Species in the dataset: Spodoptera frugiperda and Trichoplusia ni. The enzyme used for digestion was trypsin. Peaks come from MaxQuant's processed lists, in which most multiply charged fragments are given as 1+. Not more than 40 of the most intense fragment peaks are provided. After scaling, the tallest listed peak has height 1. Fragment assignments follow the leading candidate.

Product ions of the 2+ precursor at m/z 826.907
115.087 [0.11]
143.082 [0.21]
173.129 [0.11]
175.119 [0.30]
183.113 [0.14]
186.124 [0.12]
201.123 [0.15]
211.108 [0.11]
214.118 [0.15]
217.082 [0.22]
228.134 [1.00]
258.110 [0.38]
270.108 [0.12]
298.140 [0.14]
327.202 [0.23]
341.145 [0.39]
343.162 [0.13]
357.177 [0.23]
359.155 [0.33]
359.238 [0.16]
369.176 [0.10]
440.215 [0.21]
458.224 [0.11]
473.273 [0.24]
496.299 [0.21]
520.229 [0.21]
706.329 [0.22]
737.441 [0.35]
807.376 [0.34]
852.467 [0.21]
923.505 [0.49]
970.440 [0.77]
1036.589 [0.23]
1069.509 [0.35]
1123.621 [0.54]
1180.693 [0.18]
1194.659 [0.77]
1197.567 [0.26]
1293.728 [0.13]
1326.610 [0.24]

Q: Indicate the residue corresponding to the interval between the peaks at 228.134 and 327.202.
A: The step is 99.068; valine (V) has residue mass 99.068 and matches it.

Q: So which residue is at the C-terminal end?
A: Arginine, R.

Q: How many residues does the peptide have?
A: 14 amino acid residues.

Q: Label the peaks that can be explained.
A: 175.119 is y(1), 520.229 is y(4), 706.329 is y(6), 807.376 is y(7), 970.440 is y(8), 1069.509 is y(9), 1197.567 is y(10), 1326.610 is y(11), 228.134 is b(2), 327.202 is b(3), 211.108 is b(2)-NH3, 343.162 is internal-NVE, 357.177 is internal-VEQ

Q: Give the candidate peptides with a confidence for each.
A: INVEQVYTSVAC[Carbamidomethyl]NR (confident, 99%)

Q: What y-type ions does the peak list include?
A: y1, y4, y6, y7, y8, y9, y10 and y11.

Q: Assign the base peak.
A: The ion b(2) gives the peak at m/z 228.134; it corresponds to the first 2 residues (IN), charge 1+.

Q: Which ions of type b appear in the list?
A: b2 and b3.